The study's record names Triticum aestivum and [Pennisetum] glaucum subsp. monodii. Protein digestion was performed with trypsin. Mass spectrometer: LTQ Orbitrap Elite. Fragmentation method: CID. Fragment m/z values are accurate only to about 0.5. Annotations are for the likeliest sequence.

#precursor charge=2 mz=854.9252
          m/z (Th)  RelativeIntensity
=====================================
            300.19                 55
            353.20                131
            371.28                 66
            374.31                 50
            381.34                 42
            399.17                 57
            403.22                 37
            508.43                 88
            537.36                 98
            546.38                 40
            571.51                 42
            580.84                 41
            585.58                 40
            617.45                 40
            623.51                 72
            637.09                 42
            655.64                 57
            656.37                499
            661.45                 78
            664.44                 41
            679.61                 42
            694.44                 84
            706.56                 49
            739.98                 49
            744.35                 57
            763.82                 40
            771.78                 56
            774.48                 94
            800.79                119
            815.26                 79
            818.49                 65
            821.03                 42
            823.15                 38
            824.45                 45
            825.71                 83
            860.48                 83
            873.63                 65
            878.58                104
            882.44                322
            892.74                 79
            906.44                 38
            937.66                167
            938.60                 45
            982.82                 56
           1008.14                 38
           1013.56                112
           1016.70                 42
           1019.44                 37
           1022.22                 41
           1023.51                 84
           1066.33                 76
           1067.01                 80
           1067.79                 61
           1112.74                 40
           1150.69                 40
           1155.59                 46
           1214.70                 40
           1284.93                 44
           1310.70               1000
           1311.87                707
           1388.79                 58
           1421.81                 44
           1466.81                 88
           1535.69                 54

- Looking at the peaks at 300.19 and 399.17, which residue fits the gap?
  Observed difference: 98.98. Matching residue: valine (V). Residue mass: 99.07.

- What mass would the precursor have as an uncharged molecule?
  Evaluating 2 × (m/z − 1.00728) gives 1707.836 Da.

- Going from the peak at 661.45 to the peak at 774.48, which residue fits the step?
  The two peaks differ by 113.03; this matches leucine or isoleucine (L/I), residue mass 113.08.

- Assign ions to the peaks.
  y10 at 1310.70; y10 isotope at 1311.87; y7 at 937.66; y6 at 774.48; y12 at 1466.81; y5 at 661.45; a4 at 371.28; b4 at 399.17; b3 at 300.19; y7 isotope at 938.60; b12 at 1421.81; b4-H2O at 381.34; y3 at 403.22

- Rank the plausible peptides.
  ELGVPFEYIEEDLR [confident]